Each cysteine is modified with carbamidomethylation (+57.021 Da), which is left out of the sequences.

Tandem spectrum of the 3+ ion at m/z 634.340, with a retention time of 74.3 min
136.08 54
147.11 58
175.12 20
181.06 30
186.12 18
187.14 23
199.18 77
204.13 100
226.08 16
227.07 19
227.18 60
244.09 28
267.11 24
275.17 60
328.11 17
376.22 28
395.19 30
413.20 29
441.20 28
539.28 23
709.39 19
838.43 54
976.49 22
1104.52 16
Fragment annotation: 136.08 Imm-Y, 147.11 y1, 186.12 y2-18, 199.18 internal LI-28, 204.13 y2, 226.08 b2-18, 227.07 b2-17, 227.18 internal LI, 244.09 b2, 267.11 internal EH, 275.17 y3, 328.11 b3-17, 376.22 y4, 441.20 b4-17, 539.28 y5, 709.39 y7, 838.43 y8, 1104.52 y10
Leading candidate: QDTLILLEHEAVYTAGK, probability 0.99
Modifications: none
Elemental formula: C85H137N21O28
Calculated monoisotopic mass: 1899.9942 Da
Intensity explained: 82%
Order not shown by the fragments: Q1-D2, T3-L7, E8-H9, A11-V12

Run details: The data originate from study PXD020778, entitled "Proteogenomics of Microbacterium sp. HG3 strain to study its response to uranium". Organism of origin: Microbacterium sp. Proteins were separated by SDS-PAGE, gel bands were excised and digested with trypsin, and peptides were analysed by nanoLC-MS/MS with a 180-min gradient on a Q Exactive HF. Experimental condition: strain: HG3. Enzyme used for proteolysis: trypsin. MS instrument: Q Exactive HF.